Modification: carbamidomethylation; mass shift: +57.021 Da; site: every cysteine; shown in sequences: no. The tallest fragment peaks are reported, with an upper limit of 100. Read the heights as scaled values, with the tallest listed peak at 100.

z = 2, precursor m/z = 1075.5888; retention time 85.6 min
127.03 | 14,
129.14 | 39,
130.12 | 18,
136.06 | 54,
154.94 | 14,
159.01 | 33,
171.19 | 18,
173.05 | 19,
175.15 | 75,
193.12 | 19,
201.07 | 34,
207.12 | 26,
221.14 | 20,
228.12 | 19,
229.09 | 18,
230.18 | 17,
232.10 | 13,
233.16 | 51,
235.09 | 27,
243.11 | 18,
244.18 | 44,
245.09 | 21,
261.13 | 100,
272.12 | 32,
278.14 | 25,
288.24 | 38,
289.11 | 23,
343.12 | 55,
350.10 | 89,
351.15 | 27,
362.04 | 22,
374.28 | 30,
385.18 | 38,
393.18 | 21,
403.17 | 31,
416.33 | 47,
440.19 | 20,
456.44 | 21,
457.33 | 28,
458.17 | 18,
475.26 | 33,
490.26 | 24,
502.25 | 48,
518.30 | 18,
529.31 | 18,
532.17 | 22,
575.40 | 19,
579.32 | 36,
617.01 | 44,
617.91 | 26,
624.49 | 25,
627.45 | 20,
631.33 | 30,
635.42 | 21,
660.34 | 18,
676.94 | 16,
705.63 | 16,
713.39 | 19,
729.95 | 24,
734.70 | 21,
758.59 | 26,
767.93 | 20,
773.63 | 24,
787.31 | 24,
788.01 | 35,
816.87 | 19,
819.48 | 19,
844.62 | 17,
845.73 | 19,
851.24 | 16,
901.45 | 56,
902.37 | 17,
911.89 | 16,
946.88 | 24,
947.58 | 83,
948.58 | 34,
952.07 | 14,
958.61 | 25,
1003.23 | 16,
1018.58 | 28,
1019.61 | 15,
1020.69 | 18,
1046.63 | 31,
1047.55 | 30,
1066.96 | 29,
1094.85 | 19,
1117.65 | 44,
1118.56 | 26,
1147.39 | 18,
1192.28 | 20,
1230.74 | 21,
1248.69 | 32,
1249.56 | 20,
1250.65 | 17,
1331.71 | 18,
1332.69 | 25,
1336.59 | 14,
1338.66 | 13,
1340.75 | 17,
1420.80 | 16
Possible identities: {"TGVPYITSTLAVSSLEDIRK": "99%"}
PTMs: none | Precursor mass error: -0.0 ppm | Intensity explained: 21% | Cleavages seen: 11 of 19 | Protein match: L-lactate 2-monooxygenase (MSMEI_3870, I7FNP4) | Location: 122-141
Ions assigned: y3 416.33; y5 660.34; y6 773.63; y8 947.58; y9 1046.63; y10 1117.65; y11 1230.74; y12 1331.71; b2 159.01; b5 518.30; b6 631.33; b8 819.48; y1-H2O 129.14; a5 490.26; imm Y 136.06; y8+i 948.58; y10+i 1118.56

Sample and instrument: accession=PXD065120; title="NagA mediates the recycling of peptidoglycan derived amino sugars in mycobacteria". Derived from Mycolicibacterium smegmatis. Digest: trypsin. Acquired on Orbitrap Fusion. Expect fragment mass errors of up to 0.5 m/z.